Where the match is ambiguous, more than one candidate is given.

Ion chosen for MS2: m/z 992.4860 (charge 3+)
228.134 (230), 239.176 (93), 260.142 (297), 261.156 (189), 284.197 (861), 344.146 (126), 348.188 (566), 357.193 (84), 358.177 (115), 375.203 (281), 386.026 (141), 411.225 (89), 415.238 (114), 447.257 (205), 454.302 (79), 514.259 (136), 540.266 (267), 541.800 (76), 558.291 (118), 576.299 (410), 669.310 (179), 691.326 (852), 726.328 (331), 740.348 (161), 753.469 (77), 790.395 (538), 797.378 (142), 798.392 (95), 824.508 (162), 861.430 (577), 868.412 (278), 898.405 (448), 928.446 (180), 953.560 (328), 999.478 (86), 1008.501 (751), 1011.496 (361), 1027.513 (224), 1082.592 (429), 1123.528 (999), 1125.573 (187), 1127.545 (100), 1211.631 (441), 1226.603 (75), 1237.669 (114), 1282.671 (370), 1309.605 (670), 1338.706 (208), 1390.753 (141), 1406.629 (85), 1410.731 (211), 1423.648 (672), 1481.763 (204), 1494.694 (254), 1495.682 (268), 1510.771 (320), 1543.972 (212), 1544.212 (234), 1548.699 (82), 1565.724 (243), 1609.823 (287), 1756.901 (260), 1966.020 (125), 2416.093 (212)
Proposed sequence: ALVMKPLAEEEAQAANWDFAVDEVSNK
How sure: high, 99%
Mods: none; Theoretical neutral mass: 2974.4382 Da; Error: -0.7 ppm; Intensity explained: 65%; Cleavages seen: 20 of 26; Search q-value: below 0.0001; Protein match: Pyruvate:ferredoxin (Flavodoxin) oxidoreductase (nifJ, A0AAE6IUL6); Residues: 761-787; Neutral mass: 2974.436 Da
Peak labels:
internal MK: 260.142
y2: 261.156
b3: 284.197
internal VDE: 344.146
y3: 348.188
internal MKP: 357.193
internal PLAE: 411.225
b4: 415.238
y4: 447.257
internal PLAEE: 540.266
b10^2: 541.800
y5-H2O: 558.291
y5: 576.299
internal PLAEEE: 669.310
y6: 691.326
b7: 753.469
y7: 790.395
b8: 824.508
y8: 861.430
y9: 1008.501
b10: 1082.592
y10: 1123.528
b11: 1211.631
b12: 1282.671
y11: 1309.605
y12-NH3: 1406.629
b13: 1410.731
y12: 1423.648
b14: 1481.763
y13: 1494.694
y14-NH3: 1548.699
y14: 1565.724
y22-NH3: 2416.093

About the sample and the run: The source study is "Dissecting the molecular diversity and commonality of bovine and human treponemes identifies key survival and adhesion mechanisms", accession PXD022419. Sample details: organism: Treponema phagedenis; material: cell pellet. Peptides were produced with trypsin as the protease. Acquired on Q Exactive.